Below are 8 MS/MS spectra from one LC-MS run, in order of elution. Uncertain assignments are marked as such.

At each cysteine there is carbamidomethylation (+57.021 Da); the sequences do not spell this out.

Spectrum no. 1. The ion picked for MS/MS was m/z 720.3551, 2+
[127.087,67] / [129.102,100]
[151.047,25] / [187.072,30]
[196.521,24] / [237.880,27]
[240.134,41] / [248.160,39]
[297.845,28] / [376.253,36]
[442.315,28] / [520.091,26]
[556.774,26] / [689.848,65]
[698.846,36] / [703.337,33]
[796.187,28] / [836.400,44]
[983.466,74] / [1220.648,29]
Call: EGVK[Acetyl]FDESEKTK at M+1
P(correct): 75%
Observed mass: 1438.696 Da (M+1 peak)
Identified fragments:
129.102: y1-H2O
187.072: b2
248.160: y2
376.253: y3
836.400: y7
983.466: y8

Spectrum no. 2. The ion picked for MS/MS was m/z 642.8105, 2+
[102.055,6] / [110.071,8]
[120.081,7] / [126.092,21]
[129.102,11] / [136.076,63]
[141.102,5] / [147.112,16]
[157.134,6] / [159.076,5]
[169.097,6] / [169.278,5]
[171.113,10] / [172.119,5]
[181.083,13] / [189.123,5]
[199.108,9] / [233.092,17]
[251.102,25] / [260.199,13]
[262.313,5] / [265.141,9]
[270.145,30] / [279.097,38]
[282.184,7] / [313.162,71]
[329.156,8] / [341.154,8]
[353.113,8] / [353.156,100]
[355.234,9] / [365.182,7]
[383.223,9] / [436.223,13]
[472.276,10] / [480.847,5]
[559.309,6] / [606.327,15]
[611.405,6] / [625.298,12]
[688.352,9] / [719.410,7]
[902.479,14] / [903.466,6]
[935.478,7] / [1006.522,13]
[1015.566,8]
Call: YDASELK[Acetyl]ASMK
P(correct): 99%
Formula: C55H89N13O20S
Observed mass: 1283.606 Da
Specificity: one end was not made by the enzyme
Residues whose order the peaks leave open: Y1-D2, S4-E5, S9-M10
Identified fragments:
102.055: imm E
126.092: imm K(ac)-NH3
129.102: y1-H2O
136.076: imm Y
147.112: y1
251.102: a2
279.097: b2
355.234: LK[Acetyl]A internal
365.182: y3
436.223: y4
606.327: y5
719.410: y6
935.478: y8
1006.522: y9

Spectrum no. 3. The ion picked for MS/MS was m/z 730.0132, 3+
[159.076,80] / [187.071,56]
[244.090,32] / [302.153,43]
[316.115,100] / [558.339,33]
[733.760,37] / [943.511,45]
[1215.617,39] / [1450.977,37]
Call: DAEMPATEK[Acetyl]DLAEDAPWKK at M+1
P(correct): 60%
Observed mass: 2187.018 Da (M+1 peak)
Identified fragments:
159.076: a2
187.071: b2
316.115: b3
558.339: y4

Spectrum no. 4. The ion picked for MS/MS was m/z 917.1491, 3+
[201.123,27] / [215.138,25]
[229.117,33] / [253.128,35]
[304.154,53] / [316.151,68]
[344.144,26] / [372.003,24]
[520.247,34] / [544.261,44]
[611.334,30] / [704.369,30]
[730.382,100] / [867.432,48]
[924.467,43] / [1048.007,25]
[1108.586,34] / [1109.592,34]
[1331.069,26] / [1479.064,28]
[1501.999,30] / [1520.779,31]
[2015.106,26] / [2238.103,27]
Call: SLDLDISK[Acetyl]TNVNGGAIALGHPLGGSGSR at M+1
P(correct): 90%
Formula: C116H194N36O41
Observed mass: 2748.425 Da (M+1 peak)
Residues whose order the peaks leave open: S1-L2, L4-D5, I6-V11, N12-A15, A17-L18, P21-L22, G23-R28
Identified fragments:
201.123: b2
229.117: LD internal
316.151: b3
344.144: DLD internal
520.247: y6
544.261: b5
611.334: y13 2+
730.382: y8
867.432: y9
924.467: y10
1108.586: y12
1109.592: y12 13C
1520.779: y17

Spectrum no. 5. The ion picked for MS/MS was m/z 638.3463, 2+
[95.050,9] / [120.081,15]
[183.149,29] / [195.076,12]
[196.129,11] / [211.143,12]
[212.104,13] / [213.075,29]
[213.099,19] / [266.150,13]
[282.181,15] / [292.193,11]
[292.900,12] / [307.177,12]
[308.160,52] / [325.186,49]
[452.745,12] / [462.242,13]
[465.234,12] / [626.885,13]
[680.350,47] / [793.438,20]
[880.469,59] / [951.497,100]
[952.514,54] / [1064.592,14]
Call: NPIASIFAWTR
P(correct): 99%
Formula: C60H90N16O15
Observed mass: 1274.678 Da
Specificity: one end was not made by the enzyme
Residues whose order the peaks leave open: N1-P2, F7-A8, W9-R11
Identified fragments:
120.081: imm F
183.149: PI-CO internal
195.076: b2-NH3
211.143: PI internal
212.104: b2
282.181: PIA internal
307.177: b3-H2O
308.160: b3-NH3
325.186: b3
462.242: y3
680.350: y5
793.438: y6
880.469: y7
951.497: y8
1064.592: y9

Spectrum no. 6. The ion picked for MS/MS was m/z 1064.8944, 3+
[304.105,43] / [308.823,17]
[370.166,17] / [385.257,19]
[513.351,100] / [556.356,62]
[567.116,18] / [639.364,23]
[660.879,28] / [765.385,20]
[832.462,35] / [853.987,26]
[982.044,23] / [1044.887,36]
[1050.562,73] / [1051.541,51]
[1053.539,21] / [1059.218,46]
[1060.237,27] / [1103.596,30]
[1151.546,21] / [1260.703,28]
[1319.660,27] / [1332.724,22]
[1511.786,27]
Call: K[Acetyl]DGNASGTTLLEALDCILPPTRPTDKPLR at M+1
P(correct): 50%
Alternatives: K[Acetyl]DGN[Deamidated]ASGTTLLEALDCILPPTRPTDKPLR - 40%
Observed mass: 3191.661 Da (M+1 peak)
Identified fragments (first sequence):
385.257: y3
513.351: y4
639.364: y11 2+
832.462: y14 2+
982.044: y17 2+
1260.703: y22 2+
1332.724: y24 2+

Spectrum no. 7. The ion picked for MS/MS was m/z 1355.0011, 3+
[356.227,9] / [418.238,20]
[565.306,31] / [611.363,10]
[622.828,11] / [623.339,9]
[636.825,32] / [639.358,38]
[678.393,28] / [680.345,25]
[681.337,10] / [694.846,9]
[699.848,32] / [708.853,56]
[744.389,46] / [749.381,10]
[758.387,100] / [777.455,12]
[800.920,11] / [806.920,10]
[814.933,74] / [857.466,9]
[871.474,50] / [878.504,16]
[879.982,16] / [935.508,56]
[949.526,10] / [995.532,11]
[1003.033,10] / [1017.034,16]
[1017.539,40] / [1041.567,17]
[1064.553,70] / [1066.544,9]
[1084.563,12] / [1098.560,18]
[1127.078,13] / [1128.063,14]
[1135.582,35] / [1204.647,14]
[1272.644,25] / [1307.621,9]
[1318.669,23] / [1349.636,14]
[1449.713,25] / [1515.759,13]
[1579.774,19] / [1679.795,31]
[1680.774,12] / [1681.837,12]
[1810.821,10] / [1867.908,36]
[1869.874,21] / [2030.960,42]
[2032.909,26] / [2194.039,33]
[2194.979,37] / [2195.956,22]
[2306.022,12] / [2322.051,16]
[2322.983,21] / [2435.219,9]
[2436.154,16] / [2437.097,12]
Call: AK[Trimethyl]NPWPNVDAHSGVLLQYYGMTEMNYYTVLFGVSR
P(correct): 85%
Formula: C187H276N46O52S2
Observed mass: 4061.981 Da
Residues whose order the peaks leave open: A1-N3, P4-W5, P6-V8, T22-E23, G32-R35
Identified fragments:
356.227: b3
418.238: y4
565.306: y5
611.363: a5
636.825: b11 2+
639.358: b5
678.393: y6
680.345: b12 2+
699.848: b13-H2O 2+
708.853: b13 2+
749.381: b14-H2O 2+
758.387: b14 2+
777.455: y7
814.933: b15 2+
871.474: b16 2+
878.504: y8
935.508: b17 2+
949.526: b8
1017.034: b18 2+
1041.567: y9
1064.553: b9
1098.560: b19 2+
1127.078: b20 2+
1135.582: b10
1204.647: y10
1272.644: b11
1307.621: b23 2+
1318.669: y11
1449.713: y12
1515.759: b14
1679.795: y14
1810.821: y15
2030.960: y17
2194.039: y18
2322.051: y19

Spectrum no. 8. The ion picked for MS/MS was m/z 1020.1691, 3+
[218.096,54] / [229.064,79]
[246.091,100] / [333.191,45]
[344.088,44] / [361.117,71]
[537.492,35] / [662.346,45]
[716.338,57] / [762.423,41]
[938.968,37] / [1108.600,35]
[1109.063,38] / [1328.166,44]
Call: NMDPLNDNIATLLHQSSDK[Acetyl]FVSELWK at M+1
P(correct): 20%
Alternatives: NMDPLN[Deamidated]DNIATLLHQSSDK[Acetyl]FVSELWK - 15%; NMDPLNDN[Deamidated]IATLLHQSSDK[Acetyl]FVSELWK - 15%
Observed mass: 3057.485 Da (M+1 peak)
Identified fragments (first sequence):
218.096: a2
229.064: b2-NH3
246.091: b2
333.191: y2
344.088: b3-NH3
361.117: b3
662.346: y5

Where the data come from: The material is from Homo sapiens. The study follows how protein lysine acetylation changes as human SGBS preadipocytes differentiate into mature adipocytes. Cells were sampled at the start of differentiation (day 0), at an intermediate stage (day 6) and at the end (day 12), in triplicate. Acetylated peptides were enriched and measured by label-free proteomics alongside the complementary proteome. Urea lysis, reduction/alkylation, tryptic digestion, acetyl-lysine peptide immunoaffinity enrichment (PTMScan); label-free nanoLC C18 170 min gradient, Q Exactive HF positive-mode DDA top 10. Sample details: strain: SGBS; material: differentiating adipocytes (cells); treatment: adipogenic differentiation; extract: acetyl-lysine immunoaffinity enriched peptides. enzyme=trypsin. Spectra from Q Exactive HF.